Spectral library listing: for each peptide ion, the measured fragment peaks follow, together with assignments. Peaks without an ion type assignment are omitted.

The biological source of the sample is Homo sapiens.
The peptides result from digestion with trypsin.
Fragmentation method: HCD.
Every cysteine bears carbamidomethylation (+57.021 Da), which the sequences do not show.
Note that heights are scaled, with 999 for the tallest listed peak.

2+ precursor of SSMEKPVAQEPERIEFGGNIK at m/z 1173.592
261.090 59 ME internal
288.101 183 b3-18
306.110 51 b3
435.156 214 b4
488.274 37 y5
635.349 144 y6
759.377 52 b7
764.393 49 y7
892.473 148 y16(2+)
956.517 145 y17(2+)
957.015 196 y17(2+) isotope
958.469 57 b9
1087.523 152 b10
1100.530 218 b20(2+)
1165.077 325 parent-17(2+)
1242.667 53 y11-17
1259.696 285 y11
1388.698 63 y12
1469.731 48 b13
1516.752 67 y13
1587.802 166 y14
1588.818 192 y14 isotope
1711.822 137 b15
1765.928 52 y16-18
1766.911 132 y16-17
1783.926 790 y16
1784.935 999 y16 isotope
Confidence in the match: firm

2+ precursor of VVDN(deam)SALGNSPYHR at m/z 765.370
136.076 220 immonium Y
171.149 644 a2
175.119 472 y1
199.145 263 b2
301.130 134 YH internal
314.171 136 b3
551.274 220 y10(2+)
572.295 269 y4
608.790 174 y11(2+)
659.330 199 y5
666.307 297 y12(2+)
707.315 191 y13-17(2+)
707.810 302 y13-17(2+) isotope
715.841 103 y13(2+)
756.372 233 parent-18(2+)
756.854 179 parent-17(2+)
757.357 225 parent-17(2+) isotope
773.373 210 y6
813.367 122 y7-17
830.392 999 y7
943.478 481 y8
1014.519 421 y9
1101.553 224 y10
1216.570 252 y11
1314.591 149 y12-17
1331.603 469 y12
Confidence in the match: firm

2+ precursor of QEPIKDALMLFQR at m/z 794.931
101.072 94 a1
102.056 54 immonium E
120.081 221 immonium F
175.119 260 y1
183.150 346 PI-28 internal
211.145 177 PI internal
230.114 221 a2
240.098 257 b2-18
241.083 85 b2-17
258.109 234 b2
303.178 67 y2
338.135 115 b3-17
339.240 171 PIK internal
355.161 69 b3
450.246 122 y3
454.268 56 PIKD internal
561.312 266 y9(2+)
563.330 128 y4
666.380 785 y11(2+)
694.376 167 y5
721.897 76 y12-18(2+)
785.926 540 parent-18(2+)
786.421 999 parent-17(2+)
807.456 198 y6
878.492 313 y7
993.521 610 y8
1121.616 412 y9
1234.693 58 y10
1331.754 481 y11
Confidence in the match: firm